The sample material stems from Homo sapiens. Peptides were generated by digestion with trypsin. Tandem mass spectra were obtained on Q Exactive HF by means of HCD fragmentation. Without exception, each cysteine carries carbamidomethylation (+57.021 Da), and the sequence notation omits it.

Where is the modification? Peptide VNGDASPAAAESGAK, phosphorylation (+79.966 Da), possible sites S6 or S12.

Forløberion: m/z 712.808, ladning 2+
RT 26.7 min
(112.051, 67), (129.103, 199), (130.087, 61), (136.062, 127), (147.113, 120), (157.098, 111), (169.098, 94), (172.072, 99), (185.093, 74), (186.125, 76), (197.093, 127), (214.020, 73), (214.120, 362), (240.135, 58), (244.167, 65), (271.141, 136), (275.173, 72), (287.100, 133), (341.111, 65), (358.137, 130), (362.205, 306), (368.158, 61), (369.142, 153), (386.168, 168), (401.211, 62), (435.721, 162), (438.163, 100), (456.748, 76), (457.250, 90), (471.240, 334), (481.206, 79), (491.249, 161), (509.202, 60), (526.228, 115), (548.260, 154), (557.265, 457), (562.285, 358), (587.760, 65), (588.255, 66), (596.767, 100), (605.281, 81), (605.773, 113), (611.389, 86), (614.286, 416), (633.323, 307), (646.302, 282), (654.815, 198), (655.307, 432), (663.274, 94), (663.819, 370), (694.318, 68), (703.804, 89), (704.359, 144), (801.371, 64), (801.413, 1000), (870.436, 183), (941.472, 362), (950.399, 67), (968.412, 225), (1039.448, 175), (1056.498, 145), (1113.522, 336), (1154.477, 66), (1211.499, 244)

The modification is located at S6, i.e. VNGDAS[+79.9663]PAAAESGAK. y6 at 562.285, y7 at 633.323 and y9 at 801.413 will fit S6 but will not fit S12.

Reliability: 99%
Peak labels: 129.103 y1-H2O | 130.087 y1-NH3 | 147.113 y1 | 169.098 internal PA | 172.072 internal NG | 186.125 a2 | 197.093 b2-NH3 | 214.120 b2 | 240.135 internal PAA | 271.141 b3 | 275.173 y3 | 287.100 internal NGD | 358.137 internal NGDA | 362.205 y4 | 368.158 b4-H2O | 369.142 b4-NH3 | 386.168 b4 | 401.211 y9^2 | 435.721 y10-H3PO4^2 | 471.240 y11-H3PO4^2 | 491.249 y5 | 526.228 b6-H3PO4 | 557.265 y13-H3PO4^2 | 562.285 y6 | 614.286 y14-H3PO4^2 | 633.323 y7 | 663.274 y14^2 | 663.819 parent-H3PO4^2 | 694.318 b8-H3PO4 | 703.804 parent-H2O^2 | 704.359 y8 | 801.413 y9 | 870.436 y10-H3PO4 | 941.472 y11-H3PO4 | 950.399 y10-H2O | 968.412 y10 | 1039.448 y11 | 1056.498 y12-H3PO4 | 1113.522 y13-H3PO4 | 1154.477 y12 | 1211.499 y13